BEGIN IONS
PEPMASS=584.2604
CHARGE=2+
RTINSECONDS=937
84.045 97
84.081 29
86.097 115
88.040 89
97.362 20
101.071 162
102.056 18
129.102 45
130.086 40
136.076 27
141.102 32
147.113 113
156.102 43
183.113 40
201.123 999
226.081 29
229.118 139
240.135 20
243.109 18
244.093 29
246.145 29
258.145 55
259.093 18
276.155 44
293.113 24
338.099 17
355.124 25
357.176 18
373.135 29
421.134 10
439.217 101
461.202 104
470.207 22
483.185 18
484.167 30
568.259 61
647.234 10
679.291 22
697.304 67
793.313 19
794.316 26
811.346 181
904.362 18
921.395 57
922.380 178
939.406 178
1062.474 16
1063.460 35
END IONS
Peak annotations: 201.123 a2; 811.346 y6; 922.380 y7-NH3; 939.406 y7; 101.071 immonium Q; 229.118 b2; 86.097 immonium L/I; 147.113 y1; 461.202 y7-H2O(2+); 439.217 y3; 84.045 immonium E-H2O; 88.040 a1; 697.304 y5; 568.259 y4; 921.395 y7-H2O; 258.145 y2-H2O; 129.102 y1-H2O; 276.155 y2; 130.086 y1-NH3; 373.135 internal-NEE; 244.093 internal-NE; 84.081 immonium K-NH3; 226.081 internal-NE-H2O; 136.076 immonium Y; 794.316 y6-NH3; 355.124 internal-NEE-H2O; 293.113 internal-EY; 470.207 y7(2+); 679.291 y5-H2O; 357.176 b3; 102.056 immonium E; 243.109 internal-QN; 259.093 internal-EE
Interpretation: DIQNEEYEK - 0.99
Modifications: none | Precursor error: -2.5 ppm | Matched intensity: 90% | Protein: sn-glycerol-3-phosphate-binding periplasmic protein UgpB (Pden_4190, A1B9R0) | Position in protein: 394-402 | Species: Paracoccus denitrificans | Stretches of unproven order: D1-I2

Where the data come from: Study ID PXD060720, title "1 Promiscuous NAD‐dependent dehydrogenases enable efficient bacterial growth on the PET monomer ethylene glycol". The sample analysed here came from Paracoccus denitrificans SD1. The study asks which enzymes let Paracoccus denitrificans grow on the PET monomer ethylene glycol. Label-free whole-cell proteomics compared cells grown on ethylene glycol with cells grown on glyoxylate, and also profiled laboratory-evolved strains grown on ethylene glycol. Peptides were generated by digestion with trypsin. Acquisition: HCD on Orbitrap Exploris 480.